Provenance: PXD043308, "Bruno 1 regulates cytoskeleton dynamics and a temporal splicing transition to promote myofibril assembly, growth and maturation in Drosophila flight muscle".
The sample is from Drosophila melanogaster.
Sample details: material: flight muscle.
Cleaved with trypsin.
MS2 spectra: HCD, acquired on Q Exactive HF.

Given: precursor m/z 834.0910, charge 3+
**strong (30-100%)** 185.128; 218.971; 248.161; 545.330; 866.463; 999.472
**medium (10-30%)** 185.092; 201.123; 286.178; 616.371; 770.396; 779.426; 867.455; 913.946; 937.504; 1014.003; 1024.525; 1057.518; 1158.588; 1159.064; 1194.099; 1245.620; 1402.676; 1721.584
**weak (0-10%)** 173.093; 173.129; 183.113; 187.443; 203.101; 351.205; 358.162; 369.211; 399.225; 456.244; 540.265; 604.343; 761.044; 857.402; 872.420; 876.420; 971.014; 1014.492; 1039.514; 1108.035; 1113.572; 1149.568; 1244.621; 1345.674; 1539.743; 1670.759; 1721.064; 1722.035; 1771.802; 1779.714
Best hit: LATTSSLLSSHGTGYSASYAPSITK
Confidence: 0.99
Molecular formula: C109H174N28O39; Calculated monoisotopic mass: 2499.2493 Da; Bonds covered: 18 of 24; Protein: Cuticular protein 76Bd, isoform C (Cpr76Bd, M9PFX4); Order not fixed by the main ion series: S6-L7, G14-Y15, P21-I23, T24-K25
What each peak is: 545.330 y5, 185.128 b2, 866.463 y8, 248.161 y2, 616.371 y6, 1158.588 y23++, 185.092 internal-PS, 1024.525 y10, 1402.676 y14, 1057.518 y21++, 937.504 y9, 1014.003 y20++, 913.946 y18++, 779.426 y7, 201.123 internal-SL, 286.178 b3, 1194.099 y24++, 1345.674 y13, 1244.621 y12, 857.402 y17++, 369.211 b4-H2O, 173.129 internal-SL-CO, 1539.743 y15, 399.225 internal-PSIT, 1108.035 y22++, 1149.568 y23-H2O++, 173.093 internal-AT, 203.101 internal-TT, 456.244 b5-H2O, 183.113 internal-SL-H2O